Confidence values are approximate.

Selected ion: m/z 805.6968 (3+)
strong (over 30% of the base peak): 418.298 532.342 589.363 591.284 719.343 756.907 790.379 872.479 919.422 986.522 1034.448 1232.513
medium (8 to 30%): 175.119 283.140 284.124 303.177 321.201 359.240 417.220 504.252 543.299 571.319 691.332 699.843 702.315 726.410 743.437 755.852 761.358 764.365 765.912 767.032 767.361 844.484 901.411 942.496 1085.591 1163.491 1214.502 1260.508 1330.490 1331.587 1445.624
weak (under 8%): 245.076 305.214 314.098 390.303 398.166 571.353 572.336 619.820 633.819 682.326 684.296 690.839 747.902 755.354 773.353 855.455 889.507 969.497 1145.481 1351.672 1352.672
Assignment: (tmtpro)-LNGPGENVS(ph)EDEAQSSNQR
P(correct): 99%
Mods: a TMTpro tag on the N-terminus and phosphorylation on S9
Chemical formula: C87[13C]7H153N28[15N]2O42P
Precursor mass error: +0.6 ppm
Share of listed intensity explained: 70%
Bonds covered: 17 of 18
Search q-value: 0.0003
Protein: La-related protein 1B (LARP1B, Q659C4)
Protein positions: 52-70
Organism: Homo sapiens
Observed mass: 2414.069 Da
Stretches of unproven order: P4-G5
Ions assigned:
mz,ion
175.12,y1
245.08,internal ED
284.12,internal PGE
303.18,y2
305.21,whole tag
390.30,a1
398.17,internal PGEN
417.22,y3
418.30,b1
504.25,y4
532.34,b2
571.35,b3-H2O
572.34,b3-NH3
589.36,b3
591.28,y5
702.32,y6-NH3
719.34,y6
726.41,b5-NH3
743.44,b5
773.35,y7-NH3
790.38,y7
844.48,a6
855.46,b6-NH3
872.48,b6
901.41,y8-H2O
919.42,y8
969.50,b7-NH3
986.52,b7
1034.45,y9
1085.59,b8
1145.48,y10-H2O
1163.49,y10
1232.51,y11-H3PO4
1330.49,y11
1331.59,y12-H3PO4
1445.62,y13-H3PO4

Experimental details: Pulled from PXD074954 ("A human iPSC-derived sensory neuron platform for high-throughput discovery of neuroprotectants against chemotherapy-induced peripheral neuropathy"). Organism(s): Homo sapiens. Experimental condition: run type: fraction series; extract: Fe-NTA phosphopeptide enrichment; fraction: 9. The protease here was trypsin. MS2 spectra: HCD, acquired on Orbitrap Ascend.